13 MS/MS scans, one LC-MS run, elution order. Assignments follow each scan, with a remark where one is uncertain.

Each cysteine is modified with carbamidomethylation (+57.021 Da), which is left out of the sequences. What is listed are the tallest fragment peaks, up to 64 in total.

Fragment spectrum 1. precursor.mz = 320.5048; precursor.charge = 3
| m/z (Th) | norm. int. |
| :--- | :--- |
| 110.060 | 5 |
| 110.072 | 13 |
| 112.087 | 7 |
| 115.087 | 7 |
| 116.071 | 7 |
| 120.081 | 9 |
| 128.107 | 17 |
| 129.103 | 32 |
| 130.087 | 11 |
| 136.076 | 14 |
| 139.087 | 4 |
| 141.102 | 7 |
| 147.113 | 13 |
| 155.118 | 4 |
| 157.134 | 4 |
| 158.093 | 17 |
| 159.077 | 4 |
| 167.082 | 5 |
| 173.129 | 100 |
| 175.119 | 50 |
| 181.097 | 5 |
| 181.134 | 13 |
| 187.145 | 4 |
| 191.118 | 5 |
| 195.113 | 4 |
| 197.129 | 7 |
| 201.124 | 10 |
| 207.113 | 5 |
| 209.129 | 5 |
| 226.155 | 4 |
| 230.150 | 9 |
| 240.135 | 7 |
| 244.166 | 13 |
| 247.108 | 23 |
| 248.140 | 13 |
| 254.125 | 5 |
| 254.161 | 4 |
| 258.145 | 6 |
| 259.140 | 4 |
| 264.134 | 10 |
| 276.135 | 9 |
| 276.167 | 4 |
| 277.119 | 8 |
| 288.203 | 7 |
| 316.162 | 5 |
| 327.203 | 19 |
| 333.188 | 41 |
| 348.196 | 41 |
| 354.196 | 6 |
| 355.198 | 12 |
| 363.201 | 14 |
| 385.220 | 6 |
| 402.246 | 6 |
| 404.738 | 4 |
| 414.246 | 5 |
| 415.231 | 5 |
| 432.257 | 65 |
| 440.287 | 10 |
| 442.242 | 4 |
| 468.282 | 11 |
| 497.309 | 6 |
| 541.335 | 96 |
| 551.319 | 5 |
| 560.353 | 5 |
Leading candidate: AGRTGPGSTR [low] or KEDSPNLR selected as M+1 [very low]
More than one peptide fits the precursor and some of the fragments.
Matched peaks (first sequence): 175.12 is y1 | 158.09 is y1-NH3 | 363.20 is y3 | 112.09 is imm R-NH3 | 259.14 is y5++ | 276.17 is y2

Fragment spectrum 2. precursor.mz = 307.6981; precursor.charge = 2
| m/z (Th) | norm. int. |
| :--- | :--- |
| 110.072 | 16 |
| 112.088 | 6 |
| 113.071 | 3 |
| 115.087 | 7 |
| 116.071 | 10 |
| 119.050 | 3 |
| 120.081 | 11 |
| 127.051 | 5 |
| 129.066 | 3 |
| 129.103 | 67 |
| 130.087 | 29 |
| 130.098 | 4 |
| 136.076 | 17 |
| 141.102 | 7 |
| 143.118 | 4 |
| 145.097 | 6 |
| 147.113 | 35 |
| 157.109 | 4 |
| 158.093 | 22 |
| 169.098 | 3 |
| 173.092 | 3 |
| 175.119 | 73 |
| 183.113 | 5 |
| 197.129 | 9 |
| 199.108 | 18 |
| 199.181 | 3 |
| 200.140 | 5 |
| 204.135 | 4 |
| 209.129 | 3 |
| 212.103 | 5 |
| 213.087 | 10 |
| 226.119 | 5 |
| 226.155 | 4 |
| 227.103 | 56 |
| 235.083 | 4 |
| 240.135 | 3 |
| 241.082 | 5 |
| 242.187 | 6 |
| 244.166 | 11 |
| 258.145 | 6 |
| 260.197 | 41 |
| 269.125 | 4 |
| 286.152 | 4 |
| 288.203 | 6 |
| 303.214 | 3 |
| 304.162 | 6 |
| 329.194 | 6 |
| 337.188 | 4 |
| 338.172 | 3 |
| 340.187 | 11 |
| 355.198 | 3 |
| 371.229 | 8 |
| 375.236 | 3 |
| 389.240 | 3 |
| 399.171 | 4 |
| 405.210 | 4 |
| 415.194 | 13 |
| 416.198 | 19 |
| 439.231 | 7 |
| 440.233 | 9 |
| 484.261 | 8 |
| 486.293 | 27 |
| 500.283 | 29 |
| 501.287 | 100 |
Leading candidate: no confident match

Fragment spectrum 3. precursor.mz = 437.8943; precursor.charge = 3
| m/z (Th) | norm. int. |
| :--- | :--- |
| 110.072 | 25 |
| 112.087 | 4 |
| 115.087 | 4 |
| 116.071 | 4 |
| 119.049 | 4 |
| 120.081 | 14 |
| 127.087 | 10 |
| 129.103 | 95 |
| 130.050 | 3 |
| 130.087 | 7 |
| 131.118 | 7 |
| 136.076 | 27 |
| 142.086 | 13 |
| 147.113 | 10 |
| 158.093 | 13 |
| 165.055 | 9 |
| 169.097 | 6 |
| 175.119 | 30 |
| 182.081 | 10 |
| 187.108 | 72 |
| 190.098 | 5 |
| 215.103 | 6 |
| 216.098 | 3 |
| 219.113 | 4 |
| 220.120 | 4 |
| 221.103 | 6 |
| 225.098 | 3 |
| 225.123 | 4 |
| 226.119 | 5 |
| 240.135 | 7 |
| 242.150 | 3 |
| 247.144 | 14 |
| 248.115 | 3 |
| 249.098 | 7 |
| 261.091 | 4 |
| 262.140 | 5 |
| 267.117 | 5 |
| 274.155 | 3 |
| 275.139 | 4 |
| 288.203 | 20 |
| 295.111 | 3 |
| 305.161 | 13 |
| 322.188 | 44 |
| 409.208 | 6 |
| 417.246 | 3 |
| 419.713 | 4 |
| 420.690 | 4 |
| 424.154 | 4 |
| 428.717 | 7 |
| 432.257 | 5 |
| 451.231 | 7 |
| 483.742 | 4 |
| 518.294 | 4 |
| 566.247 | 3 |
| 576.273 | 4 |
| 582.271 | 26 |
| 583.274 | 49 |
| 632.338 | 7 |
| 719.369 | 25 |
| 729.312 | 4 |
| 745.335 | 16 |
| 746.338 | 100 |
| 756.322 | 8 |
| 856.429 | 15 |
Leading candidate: DVLQHSNTELR [very high]
Matched peaks: 187.11 is a2 | 175.12 is y1 | 719.37 is y6 | 110.07 is imm H | 288.20 is y2 | 856.43 is y7 | 158.09 is y1-NH3 | 428.72 is y7++ | 632.34 is y5 | 215.10 is b2 | 483.74 is y8-H2O++ | 576.27 is b5-NH3 | 419.71 is y7-H2O++ | 518.29 is y4 | 112.09 is imm R-NH3 | 417.25 is y3

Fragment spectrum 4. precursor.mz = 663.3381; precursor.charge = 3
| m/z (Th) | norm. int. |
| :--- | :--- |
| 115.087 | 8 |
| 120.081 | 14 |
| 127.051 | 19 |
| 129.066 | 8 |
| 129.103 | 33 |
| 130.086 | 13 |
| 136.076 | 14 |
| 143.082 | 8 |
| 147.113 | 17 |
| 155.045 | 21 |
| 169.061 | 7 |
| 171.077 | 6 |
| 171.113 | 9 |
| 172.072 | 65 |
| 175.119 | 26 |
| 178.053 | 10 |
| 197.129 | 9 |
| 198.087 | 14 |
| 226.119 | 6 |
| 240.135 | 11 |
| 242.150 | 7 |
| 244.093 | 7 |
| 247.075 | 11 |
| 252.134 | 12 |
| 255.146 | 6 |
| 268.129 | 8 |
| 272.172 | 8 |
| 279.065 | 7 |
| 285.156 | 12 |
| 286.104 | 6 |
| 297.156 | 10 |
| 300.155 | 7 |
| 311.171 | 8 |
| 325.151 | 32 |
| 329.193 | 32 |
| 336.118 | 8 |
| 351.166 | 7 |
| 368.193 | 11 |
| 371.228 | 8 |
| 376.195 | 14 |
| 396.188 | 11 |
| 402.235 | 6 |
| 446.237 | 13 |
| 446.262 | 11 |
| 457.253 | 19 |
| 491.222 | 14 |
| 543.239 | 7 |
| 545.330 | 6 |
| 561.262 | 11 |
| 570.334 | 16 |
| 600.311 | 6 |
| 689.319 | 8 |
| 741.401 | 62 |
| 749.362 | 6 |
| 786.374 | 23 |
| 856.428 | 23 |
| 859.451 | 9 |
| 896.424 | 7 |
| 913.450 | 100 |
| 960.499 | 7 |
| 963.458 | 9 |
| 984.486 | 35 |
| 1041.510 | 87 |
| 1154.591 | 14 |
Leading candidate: KPEKPLFSSTSPQDSSPR [high]
Matched peaks: 175.12 is y1 | 786.37 is y7 | 120.08 is imm F | 446.24 is y4 | 561.26 is y5 | 272.17 is y2 | 689.32 is y6 | 242.15 is b4++ | 255.15 is y2-NH3

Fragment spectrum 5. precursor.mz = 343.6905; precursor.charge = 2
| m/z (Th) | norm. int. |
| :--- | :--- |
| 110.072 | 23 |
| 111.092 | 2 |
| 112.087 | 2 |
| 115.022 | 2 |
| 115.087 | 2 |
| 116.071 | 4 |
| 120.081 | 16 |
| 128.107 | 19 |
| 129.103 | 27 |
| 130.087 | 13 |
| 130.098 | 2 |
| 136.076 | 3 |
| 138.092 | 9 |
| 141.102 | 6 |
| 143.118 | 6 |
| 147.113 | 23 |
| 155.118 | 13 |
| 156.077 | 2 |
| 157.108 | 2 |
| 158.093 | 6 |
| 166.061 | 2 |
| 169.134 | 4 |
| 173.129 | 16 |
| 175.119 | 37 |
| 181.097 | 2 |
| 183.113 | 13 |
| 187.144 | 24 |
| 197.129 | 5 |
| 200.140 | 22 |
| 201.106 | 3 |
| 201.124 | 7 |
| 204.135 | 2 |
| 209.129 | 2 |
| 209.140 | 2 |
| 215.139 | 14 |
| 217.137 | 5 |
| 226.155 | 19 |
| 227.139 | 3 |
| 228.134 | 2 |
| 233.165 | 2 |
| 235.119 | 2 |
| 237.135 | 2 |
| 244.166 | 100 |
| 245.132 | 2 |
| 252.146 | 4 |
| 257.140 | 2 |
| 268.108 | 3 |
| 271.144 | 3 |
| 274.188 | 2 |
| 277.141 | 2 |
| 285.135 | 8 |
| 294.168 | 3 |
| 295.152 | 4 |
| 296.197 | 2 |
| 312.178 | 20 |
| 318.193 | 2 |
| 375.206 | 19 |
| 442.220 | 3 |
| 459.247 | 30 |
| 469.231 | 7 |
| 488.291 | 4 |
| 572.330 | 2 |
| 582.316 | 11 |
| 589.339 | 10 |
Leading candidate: no peptide assigned

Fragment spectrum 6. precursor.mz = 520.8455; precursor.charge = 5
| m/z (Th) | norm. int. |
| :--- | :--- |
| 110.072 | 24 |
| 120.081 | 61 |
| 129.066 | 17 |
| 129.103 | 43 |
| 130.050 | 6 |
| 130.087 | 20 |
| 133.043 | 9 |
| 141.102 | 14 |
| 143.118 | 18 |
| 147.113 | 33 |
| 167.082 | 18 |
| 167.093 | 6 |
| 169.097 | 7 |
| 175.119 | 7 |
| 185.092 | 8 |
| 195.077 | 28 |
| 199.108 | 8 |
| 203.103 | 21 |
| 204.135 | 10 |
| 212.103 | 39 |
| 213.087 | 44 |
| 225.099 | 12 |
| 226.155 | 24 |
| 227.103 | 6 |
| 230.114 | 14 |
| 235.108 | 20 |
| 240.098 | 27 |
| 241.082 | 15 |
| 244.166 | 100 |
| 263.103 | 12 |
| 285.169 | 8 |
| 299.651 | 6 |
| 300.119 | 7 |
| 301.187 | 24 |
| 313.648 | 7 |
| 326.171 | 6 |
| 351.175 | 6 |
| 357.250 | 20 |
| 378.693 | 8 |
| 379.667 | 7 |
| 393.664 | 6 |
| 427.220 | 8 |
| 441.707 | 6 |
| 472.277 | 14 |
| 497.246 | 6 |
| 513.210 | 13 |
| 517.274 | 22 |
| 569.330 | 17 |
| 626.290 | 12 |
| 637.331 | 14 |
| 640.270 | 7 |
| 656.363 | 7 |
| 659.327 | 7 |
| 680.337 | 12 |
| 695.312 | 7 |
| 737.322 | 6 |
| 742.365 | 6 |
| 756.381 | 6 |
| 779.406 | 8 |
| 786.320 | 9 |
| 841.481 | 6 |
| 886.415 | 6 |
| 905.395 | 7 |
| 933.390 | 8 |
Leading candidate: no confident match

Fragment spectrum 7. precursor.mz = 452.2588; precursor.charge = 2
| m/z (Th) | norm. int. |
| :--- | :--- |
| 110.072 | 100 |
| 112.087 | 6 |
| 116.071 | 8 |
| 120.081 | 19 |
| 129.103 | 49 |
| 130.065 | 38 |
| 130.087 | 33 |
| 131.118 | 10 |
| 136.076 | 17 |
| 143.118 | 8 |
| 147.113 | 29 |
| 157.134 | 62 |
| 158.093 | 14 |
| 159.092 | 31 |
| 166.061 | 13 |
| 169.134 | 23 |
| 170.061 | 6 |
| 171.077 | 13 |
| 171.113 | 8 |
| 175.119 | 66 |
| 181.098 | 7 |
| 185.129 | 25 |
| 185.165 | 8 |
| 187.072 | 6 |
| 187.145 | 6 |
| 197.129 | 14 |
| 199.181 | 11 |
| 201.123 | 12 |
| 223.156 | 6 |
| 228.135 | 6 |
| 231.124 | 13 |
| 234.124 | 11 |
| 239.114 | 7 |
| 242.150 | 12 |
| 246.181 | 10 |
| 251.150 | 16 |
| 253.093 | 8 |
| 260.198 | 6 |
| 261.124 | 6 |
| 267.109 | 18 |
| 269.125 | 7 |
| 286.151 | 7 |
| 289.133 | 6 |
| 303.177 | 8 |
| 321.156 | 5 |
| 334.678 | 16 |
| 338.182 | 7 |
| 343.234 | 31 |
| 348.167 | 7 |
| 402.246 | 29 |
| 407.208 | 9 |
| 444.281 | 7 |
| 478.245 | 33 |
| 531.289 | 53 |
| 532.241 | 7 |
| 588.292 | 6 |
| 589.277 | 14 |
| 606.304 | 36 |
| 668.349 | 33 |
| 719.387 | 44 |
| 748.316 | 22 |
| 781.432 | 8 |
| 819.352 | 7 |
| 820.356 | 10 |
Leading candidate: AILQATMR [high]
Matched peaks: 175.12 is y1 | 157.13 is a2 | 719.39 is y6 | 606.30 is y5 | 478.25 is y4 | 185.13 is b2 | 158.09 is y1-NH3 | 589.28 is y5-NH3 | 407.21 is y3 | 289.13 is y2-NH3 | 588.29 is y5-H2O | 112.09 is imm R-NH3

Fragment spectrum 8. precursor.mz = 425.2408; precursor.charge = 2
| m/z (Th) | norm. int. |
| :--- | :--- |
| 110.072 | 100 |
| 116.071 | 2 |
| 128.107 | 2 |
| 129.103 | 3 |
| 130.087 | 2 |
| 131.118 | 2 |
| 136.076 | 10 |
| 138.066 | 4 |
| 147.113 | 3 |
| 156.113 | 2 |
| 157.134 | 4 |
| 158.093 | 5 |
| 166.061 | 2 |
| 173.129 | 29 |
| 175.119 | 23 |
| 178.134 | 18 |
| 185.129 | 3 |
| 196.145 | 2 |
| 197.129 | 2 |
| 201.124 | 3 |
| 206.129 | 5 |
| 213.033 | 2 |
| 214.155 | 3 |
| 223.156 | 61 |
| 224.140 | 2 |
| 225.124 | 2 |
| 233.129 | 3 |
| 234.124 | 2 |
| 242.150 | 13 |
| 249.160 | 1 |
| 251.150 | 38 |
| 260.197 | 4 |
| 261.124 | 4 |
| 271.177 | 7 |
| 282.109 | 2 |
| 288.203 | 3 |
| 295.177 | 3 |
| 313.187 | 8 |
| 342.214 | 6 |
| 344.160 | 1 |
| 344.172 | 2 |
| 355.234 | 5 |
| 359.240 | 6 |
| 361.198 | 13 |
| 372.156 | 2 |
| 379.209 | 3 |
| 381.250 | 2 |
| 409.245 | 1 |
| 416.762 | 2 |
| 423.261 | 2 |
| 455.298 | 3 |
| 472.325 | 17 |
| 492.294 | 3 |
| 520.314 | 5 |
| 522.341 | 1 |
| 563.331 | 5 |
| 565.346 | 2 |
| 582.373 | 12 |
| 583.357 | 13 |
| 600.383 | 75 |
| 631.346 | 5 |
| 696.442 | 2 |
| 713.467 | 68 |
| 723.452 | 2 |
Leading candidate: SIEPYLK [moderate]
Matched peaks: 173.13 is a2 | 136.08 is imm Y | 520.31 is y4 | 631.35 is y5-H2O | 260.20 is y2 | 129.10 is y1-H2O | 201.12 is b2 | 147.11 is y1 | 423.26 is y3 | 130.09 is y1-NH3

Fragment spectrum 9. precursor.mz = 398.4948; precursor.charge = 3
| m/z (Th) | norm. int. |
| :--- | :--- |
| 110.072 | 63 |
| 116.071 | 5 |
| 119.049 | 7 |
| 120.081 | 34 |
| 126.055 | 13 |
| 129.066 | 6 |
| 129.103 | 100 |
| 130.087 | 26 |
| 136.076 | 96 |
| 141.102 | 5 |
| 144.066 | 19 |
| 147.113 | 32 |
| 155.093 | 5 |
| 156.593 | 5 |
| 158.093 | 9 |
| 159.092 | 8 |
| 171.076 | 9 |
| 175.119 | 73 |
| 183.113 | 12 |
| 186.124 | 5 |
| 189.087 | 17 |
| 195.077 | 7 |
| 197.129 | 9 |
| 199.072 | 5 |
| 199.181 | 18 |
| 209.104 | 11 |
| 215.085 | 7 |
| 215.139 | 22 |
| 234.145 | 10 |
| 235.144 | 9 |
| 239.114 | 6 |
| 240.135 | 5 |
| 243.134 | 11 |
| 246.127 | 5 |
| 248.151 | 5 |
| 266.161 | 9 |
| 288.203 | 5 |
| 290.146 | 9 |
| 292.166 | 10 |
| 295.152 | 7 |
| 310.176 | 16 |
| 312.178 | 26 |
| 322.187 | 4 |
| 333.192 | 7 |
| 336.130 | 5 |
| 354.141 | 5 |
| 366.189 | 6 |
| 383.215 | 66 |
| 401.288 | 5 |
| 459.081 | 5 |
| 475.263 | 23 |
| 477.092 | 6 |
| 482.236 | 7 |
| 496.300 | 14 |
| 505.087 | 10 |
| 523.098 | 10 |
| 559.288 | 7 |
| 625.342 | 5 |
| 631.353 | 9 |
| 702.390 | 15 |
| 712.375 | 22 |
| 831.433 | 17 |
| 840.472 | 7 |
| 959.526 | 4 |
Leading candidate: (-17.03)-QNQCCHAHR [very low]
Matched peaks: 175.12 is y1 | 383.22 is y3 | 110.07 is imm H | 312.18 is y2 | 158.09 is y1-NH3 | 295.15 is y2-NH3 | 366.19 is y3-NH3 | 336.13 is b3-H2O | 354.14 is b3 | 156.59 is y2++
Apparently also in the isolation window: DTHKSEIAHR, charge 3, m/z 398.54; its peaks: 482.24 is b4 | 496.30 is y4 | 625.34 is y5 | 712.38 is y6 | 840.47 is y7

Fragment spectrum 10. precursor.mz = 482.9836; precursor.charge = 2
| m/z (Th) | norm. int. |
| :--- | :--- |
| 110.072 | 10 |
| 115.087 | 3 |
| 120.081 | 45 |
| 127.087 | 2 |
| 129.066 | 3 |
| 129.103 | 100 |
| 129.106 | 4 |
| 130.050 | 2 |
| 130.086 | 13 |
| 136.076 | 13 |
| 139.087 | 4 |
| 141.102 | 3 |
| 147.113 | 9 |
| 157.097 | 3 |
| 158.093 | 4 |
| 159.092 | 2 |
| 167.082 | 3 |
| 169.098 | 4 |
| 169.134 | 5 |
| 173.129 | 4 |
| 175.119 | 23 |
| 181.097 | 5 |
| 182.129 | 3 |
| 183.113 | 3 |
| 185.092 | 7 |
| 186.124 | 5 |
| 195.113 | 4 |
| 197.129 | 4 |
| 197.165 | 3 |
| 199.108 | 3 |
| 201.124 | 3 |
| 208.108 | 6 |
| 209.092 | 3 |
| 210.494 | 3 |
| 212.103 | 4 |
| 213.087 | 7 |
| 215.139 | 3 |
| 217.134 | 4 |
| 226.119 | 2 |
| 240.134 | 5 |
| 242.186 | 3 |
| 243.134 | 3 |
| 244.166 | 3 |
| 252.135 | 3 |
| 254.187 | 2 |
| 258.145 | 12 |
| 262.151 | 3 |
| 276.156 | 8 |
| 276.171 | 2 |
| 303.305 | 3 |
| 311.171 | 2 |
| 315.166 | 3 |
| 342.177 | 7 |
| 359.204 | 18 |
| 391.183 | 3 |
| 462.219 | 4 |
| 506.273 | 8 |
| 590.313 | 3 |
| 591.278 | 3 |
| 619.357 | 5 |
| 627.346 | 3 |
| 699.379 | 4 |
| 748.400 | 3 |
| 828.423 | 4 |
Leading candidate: unassigned

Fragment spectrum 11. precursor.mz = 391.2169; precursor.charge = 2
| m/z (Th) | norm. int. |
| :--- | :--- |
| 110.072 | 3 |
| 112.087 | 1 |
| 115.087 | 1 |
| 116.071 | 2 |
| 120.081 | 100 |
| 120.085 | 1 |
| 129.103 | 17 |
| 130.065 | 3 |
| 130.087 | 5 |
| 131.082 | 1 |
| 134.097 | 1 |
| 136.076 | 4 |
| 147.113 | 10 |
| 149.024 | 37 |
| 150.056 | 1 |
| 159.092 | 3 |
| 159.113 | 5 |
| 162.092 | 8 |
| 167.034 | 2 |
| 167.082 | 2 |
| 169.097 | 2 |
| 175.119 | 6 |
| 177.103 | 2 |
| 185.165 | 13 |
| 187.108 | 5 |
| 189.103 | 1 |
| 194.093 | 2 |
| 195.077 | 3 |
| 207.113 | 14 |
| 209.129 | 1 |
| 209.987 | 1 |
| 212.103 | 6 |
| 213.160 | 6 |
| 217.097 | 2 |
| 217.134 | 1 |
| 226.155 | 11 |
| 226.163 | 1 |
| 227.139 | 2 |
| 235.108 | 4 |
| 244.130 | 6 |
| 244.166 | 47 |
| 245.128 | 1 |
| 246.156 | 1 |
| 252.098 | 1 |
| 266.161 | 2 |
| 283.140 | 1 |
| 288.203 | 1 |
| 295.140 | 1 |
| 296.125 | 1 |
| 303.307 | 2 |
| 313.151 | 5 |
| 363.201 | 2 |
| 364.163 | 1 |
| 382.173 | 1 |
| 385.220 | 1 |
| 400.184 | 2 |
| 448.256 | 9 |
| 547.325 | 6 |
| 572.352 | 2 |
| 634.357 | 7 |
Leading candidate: FSVGFPK [moderate]
Matched peaks: 120.08 is imm F | 244.17 is y2 | 129.10 is y1-H2O | 207.11 is a2 | 226.16 is y2-H2O | 147.11 is y1 | 448.26 is y4 | 634.36 is y6 | 547.33 is y5 | 244.13 is int. SVG | 159.11 is int. SV-CO | 187.11 is int. SV | 130.09 is y1-NH3 | 235.11 is b2 | 217.10 is b2-H2O | 227.14 is y2-NH3 | 169.10 is int. SV-H2O | 217.13 is int. FP-CO | 245.13 is int. FP

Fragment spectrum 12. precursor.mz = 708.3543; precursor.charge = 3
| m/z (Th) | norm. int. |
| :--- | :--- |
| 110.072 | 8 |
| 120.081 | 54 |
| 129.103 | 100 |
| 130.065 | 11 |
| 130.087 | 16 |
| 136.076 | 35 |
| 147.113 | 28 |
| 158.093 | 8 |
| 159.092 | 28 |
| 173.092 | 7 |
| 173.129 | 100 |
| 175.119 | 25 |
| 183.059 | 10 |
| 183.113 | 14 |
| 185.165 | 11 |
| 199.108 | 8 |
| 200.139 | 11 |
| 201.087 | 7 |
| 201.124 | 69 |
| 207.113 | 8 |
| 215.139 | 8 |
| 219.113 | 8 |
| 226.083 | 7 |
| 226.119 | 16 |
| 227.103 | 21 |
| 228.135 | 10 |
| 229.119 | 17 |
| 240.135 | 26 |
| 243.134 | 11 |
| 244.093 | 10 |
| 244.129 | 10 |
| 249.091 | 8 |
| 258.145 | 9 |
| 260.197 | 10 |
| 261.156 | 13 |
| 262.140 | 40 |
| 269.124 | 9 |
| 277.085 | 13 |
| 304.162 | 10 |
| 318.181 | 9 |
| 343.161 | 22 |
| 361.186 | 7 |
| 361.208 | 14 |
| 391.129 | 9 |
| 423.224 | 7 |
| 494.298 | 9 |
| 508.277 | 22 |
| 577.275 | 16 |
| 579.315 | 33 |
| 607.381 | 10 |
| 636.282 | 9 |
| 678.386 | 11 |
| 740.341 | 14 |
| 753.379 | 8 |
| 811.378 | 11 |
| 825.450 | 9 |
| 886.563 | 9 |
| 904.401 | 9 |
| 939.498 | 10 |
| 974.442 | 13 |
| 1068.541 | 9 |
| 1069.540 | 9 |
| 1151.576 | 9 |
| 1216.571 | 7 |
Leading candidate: KAFCEPGNVENNGVLSFIK [high]
Matched peaks: 129.10 is y1-H2O | 120.08 is imm F | 147.11 is y1 | 130.09 is y1-NH3 | 183.11 is b2-NH3 | 200.14 is b2 | 260.20 is y2 | 607.38 is y5 | 904.40 is b8 | 494.30 is y4 | 636.28 is b5

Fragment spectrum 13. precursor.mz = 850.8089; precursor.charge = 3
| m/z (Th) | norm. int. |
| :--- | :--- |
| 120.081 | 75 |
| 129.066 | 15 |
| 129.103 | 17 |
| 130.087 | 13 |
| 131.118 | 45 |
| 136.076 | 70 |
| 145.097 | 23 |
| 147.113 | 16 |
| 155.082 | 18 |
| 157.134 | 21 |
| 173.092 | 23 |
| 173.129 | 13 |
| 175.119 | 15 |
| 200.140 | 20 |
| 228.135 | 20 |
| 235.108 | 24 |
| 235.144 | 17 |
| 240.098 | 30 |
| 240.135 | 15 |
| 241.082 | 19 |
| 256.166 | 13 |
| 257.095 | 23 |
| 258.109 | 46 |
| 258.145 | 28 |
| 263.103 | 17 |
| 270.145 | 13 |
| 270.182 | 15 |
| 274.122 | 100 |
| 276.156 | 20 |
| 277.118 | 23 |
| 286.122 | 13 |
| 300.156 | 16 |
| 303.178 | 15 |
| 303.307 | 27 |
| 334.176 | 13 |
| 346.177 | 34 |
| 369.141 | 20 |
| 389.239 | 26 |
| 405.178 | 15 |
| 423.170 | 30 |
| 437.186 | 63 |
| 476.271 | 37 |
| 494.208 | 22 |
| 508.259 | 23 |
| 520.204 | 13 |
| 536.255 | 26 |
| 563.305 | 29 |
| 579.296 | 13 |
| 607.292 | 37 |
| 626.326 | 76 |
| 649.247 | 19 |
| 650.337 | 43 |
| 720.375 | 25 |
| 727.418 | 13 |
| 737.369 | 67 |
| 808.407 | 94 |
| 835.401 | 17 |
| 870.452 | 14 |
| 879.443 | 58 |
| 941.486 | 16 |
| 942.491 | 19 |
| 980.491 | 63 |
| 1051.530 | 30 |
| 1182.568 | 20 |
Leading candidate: AALIMQVLQLTADQIAMLPPEQR [moderate]
Matched peaks: 626.33 is y5 | 941.49 is y8 | 303.18 is y2 | 175.12 is y1 | 870.45 is y7 | 256.17 is b3 | 727.42 is b7
Apparently also in the isolation window: LCYVALDFEQEMATAASSSSLEK, charge 3, m/z 850.73; its peaks: 147.11 is y1 | 274.12 is b2 | 276.16 is y2 | 389.24 is y3 | 437.19 is b3 | 476.27 is y4 | 536.26 is b4 | 563.31 is y5 | 607.29 is b5 | 650.34 is y6 | 720.38 is b6 | 737.37 is y7 | 808.41 is y8 | 835.40 is b7 | 879.44 is y9 | 980.49 is y10 | 1051.53 is y11 | 1182.57 is y12

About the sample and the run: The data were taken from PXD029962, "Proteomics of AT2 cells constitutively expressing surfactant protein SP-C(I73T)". Taxon: Mus musculus. Proteomic comparison of isolated lung alveolar type 2 cells from postnatal day 21 mice. Mice carry the surfactant protein C I73T knock-in mutation, with or without AT2-specific Emc3 deletion, and are compared with controls. The aim is to see how Emc3 loss changes the proteome altered by the mutation. Sample conditions: strain: C57BL/6J; material: isolated lung alveolar type 2 cells; genotype: Sftpc I73T knock-in (I73T/CreERT). Proteins were cut into peptides with trypsin. Tandem mass spectra were obtained on Q Exactive HF by means of HCD fragmentation.